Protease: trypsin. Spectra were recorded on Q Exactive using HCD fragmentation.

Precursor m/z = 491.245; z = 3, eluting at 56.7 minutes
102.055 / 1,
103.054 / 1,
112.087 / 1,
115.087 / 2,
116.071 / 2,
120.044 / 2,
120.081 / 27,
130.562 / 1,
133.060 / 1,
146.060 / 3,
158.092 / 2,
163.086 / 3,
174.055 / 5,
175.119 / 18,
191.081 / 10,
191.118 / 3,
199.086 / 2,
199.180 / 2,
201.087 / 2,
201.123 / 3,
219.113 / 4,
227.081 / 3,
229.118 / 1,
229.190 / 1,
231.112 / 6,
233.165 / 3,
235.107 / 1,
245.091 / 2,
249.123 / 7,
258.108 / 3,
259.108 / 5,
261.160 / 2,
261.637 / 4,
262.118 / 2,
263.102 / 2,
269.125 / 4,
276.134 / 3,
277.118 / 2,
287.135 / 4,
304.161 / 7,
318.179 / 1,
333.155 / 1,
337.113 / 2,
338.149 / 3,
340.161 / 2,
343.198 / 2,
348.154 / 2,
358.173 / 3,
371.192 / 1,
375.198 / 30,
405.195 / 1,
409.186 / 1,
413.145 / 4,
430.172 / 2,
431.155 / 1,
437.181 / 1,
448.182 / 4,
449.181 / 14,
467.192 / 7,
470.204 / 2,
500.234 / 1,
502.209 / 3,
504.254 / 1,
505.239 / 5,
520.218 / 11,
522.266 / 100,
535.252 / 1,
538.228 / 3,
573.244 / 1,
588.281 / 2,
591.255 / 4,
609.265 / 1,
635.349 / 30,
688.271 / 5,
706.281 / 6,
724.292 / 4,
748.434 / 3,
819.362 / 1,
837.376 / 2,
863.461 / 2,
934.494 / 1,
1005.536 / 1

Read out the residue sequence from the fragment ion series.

For the precursor at m/z 491.245 in charge state 3+, the neutral mass is 1470.713 Da.

y series, reading in from the C-terminus, initial value water plus a proton (19.018):
y1 175.119: +156.101 = R
y2 304.161: +129.042 = E
y3 375.198: +71.037 = A
y4 522.266: +147.068 = F
y5 635.349: +113.083 = L/I
y6 748.434: +113.085 = L/I
y7 863.461: +115.027 = D
y8 934.494: +71.033 = A
y9 1005.536: +71.042 = A
Between the last y ion and the whole peptide (MH+): 466.18 = residues not identified by this step

b series | from N-terminus | start H+ (1.007):
b2 277.118: +276.111 = a gap that could be E + F
b3 467.192: +190.074 = W(+3.99)
b4 538.228: +71.036 = A
b5 609.265: +71.037 = A
b6 724.292: +115.027 = D
b7 837.376: +113.084 = L/I

Together the steps give {276.111}W[+3.9949]AADLLFAER, with each open stretch written as its mass. Mass does not tell L from I, so L stands for either.

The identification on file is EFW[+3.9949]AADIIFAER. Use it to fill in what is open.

EF accounts for the 276.111 gap (calc. 276.111).
Total: 1470.714 Da calculated, 1470.713 Da from the precursor.

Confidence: highly likely
Fragment matches: y1 = 175.119, y2 = 304.161, y3 = 375.198, y4 = 522.266, y4^2+ = 261.637, y5 = 635.349, y5^2+ = 318.179, y6 = 748.434, y7 = 863.461, y8 = 934.494, y9 = 1005.536, b2 = 277.118, b3 = 467.192, b4 = 538.228, b5 = 609.265, b6 = 724.292, b7 = 837.376, y1-17 = 158.092, y2-17 = 287.135, y3-17 = 358.173, y4-18 = 504.254, y4-17 = 505.239, b2-18 = 259.108, b3-18 = 449.181, b4-18 = 520.218, b5-18 = 591.255, b6-18 = 706.281, b7-18 = 819.362, a1 = 102.055, a2 = 249.123, FA-28 internal = 191.118, AE internal = 201.087, DI-28 internal = 201.123, FA internal = 219.113, DI internal = 229.118, IF-28 internal = 233.165, AAD internal = 258.108, IF internal = 261.160, W[+3.9949]A internal = 262.118, W[+3.9949]AA internal = 333.155, FW[+3.9949] internal = 338.149, FAE internal = 348.154, AADI internal = 371.192, FW[+3.9949]A internal = 409.186, W[+3.9949]AAD internal = 448.182, imm(R-17) = 112.087, imm(F) = 120.081